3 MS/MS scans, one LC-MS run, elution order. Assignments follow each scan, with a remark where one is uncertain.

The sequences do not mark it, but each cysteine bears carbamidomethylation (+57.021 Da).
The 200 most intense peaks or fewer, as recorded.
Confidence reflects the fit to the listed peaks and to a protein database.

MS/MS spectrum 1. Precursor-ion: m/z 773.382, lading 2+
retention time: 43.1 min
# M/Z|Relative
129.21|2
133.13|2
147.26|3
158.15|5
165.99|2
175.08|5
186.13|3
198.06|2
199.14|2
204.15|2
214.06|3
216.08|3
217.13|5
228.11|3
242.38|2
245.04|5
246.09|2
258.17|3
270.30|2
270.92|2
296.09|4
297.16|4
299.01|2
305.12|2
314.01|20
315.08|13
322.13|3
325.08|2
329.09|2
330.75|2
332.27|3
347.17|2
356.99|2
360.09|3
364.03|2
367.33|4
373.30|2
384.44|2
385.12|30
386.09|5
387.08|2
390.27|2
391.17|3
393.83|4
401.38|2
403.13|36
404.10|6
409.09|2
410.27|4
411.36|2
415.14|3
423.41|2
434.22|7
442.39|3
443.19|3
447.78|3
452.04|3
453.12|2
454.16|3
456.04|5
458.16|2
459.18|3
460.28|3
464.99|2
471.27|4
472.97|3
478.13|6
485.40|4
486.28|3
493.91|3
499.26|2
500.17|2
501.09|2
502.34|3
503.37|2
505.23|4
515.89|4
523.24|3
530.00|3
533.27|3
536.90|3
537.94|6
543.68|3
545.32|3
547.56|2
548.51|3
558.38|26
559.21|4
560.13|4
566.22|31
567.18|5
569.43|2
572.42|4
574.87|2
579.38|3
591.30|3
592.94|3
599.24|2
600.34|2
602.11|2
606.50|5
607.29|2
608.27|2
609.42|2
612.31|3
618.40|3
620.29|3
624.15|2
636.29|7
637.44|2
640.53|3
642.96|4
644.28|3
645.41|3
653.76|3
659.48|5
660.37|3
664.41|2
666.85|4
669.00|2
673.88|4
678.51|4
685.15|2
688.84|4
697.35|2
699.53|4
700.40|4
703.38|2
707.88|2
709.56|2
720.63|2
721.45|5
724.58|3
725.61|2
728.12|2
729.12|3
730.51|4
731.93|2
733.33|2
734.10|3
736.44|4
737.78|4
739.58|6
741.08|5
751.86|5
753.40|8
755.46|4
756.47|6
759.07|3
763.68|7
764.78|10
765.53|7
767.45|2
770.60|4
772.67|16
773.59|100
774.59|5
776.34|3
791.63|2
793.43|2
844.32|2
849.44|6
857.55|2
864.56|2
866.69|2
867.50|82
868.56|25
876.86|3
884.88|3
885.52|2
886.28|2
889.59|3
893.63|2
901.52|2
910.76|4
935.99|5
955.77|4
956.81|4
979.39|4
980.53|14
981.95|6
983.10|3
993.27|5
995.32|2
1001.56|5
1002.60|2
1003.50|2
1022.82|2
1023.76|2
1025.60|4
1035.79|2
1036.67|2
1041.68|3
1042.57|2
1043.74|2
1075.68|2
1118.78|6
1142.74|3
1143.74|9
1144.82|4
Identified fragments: {"390.27": "y3 +KDK", "558.38": "y5 +PA", "867.50": "y8 +PPD", "434.22": "y8++", "980.53": "y9 +I", "1143.74": "y10 +Y", "158.15": "b2 +(carb)-GG", "403.13": "b5 +SSA", "566.22": "b6 +Y", "776.34": "b8 +IP", "753.40": "y7-NH3", "314.01": "b4-H2O", "385.12": "b5-H2O", "217.13": "a3", "386.09": "b5-H2O 13C", "404.10": "b5 13C", "559.21": "y5 13C", "567.18": "b6 13C", "868.56": "y8 13C", "1144.82": "y10 13C"}
Candidates, best first:
* (carb)-GGSSAYIPPDPAKDK (confidence 0.90)
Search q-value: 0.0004

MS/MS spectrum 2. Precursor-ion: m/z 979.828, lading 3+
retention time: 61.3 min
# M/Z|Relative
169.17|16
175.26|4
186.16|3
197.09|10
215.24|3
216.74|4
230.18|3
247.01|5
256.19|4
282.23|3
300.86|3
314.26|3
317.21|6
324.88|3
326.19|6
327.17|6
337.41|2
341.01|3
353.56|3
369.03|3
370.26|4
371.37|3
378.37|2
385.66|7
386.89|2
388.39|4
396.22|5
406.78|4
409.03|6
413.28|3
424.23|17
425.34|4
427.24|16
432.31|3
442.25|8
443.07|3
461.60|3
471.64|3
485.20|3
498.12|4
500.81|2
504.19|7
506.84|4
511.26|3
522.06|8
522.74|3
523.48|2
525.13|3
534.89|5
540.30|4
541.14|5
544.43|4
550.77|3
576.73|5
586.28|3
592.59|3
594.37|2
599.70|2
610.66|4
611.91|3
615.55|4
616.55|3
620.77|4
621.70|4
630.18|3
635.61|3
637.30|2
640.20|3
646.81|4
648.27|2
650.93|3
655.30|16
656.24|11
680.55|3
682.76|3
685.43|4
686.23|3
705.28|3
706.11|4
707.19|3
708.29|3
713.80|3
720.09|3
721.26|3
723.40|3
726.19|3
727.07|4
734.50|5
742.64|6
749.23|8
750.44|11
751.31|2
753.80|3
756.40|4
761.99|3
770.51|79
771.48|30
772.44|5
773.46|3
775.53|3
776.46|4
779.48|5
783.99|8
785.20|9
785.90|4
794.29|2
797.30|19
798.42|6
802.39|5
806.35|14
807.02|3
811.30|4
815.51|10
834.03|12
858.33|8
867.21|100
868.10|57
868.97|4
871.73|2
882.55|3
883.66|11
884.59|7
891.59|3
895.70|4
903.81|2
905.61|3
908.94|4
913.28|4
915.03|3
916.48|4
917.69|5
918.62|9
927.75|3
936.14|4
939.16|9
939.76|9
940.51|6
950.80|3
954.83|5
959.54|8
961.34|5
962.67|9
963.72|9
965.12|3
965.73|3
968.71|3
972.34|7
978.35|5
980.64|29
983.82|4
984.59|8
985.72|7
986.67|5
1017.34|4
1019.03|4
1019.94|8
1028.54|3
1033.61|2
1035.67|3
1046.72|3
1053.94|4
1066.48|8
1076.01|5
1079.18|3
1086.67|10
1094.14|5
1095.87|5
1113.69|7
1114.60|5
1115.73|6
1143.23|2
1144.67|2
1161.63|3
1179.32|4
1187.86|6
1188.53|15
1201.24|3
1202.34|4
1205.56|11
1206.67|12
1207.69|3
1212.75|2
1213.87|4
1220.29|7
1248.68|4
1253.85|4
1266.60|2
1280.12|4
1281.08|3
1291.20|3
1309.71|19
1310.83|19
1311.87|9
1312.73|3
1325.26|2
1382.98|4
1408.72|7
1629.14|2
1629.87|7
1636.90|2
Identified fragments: no assignments
Candidates, best first: no confident match

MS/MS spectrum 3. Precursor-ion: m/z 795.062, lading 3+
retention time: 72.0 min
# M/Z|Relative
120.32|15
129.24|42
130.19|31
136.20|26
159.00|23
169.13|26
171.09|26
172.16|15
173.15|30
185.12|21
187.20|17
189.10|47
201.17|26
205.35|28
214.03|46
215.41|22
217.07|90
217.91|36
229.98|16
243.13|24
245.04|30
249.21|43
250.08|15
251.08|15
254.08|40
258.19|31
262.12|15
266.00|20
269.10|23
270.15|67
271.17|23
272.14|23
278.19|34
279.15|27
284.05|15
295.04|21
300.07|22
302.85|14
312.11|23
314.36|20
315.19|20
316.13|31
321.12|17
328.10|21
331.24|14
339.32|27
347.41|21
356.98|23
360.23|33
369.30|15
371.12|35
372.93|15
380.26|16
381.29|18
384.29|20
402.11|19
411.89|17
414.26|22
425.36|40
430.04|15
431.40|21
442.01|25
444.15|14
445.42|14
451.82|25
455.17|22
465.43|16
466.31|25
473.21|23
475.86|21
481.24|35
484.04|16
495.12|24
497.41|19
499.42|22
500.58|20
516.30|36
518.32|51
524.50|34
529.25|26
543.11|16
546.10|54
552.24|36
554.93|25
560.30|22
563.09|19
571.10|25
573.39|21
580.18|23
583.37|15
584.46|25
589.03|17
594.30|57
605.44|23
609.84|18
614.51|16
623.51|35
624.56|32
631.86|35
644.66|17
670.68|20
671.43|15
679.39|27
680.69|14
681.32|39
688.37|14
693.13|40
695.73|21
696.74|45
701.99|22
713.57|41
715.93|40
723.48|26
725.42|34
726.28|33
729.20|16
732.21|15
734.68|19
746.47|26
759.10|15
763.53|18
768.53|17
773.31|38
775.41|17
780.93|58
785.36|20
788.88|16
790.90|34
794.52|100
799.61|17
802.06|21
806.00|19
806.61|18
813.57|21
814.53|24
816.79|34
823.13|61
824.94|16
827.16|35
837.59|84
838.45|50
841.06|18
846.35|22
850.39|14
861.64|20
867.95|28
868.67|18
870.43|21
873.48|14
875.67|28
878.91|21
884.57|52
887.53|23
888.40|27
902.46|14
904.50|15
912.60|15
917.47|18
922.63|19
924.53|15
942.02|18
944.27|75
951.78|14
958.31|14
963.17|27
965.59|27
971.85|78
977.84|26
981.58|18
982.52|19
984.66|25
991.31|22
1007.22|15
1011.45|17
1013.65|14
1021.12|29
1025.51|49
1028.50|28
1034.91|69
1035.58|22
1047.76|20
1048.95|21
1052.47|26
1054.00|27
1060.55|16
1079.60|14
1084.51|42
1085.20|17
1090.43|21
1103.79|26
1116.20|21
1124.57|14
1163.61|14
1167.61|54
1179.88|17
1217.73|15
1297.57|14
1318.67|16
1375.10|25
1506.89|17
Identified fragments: {"278.19": "y2 +MK", "425.36": "y3 +F", "524.50": "y4 +V", "623.51": "y5 +V", "837.59": "y7 +DV", "965.59": "y8 +Q", "1052.47": "y9 +S", "1167.61": "y10 +D", "584.46": "y10++", "827.16": "y14++", "977.84": "y17++ +STI", "1034.91": "y18++ +N", "1084.51": "y19++ +V", "217.07": "b2 +TD", "316.13": "b3 +V", "552.24": "b10++", "129.24": "y1-H2O", "189.10": "a2", "120.32": "imm F", "838.45": "y7 13C"}
Candidates, best first:
* TDVNSTIKN(deam)EIDSQDVVVFMK (confidence 0.65)
* TDVN(deam)STIKNEIDSQDVVVFMK (confidence 0.25)
Localization is not certain.

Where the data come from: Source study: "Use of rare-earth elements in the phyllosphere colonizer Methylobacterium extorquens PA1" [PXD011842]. organism=Methylorubrum extorquens PA1. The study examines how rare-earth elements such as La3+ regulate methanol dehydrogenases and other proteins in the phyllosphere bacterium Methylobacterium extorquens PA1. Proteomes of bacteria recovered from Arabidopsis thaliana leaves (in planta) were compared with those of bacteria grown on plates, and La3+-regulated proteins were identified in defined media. Sample details: strain: PA1; material: bacterial cells. Proteins were subjected to digestion with trypsin. Acquisition: HCD on Orbitrap Fusion. Low-resolution MS/MS; allow 0.5 m/z on fragment masses.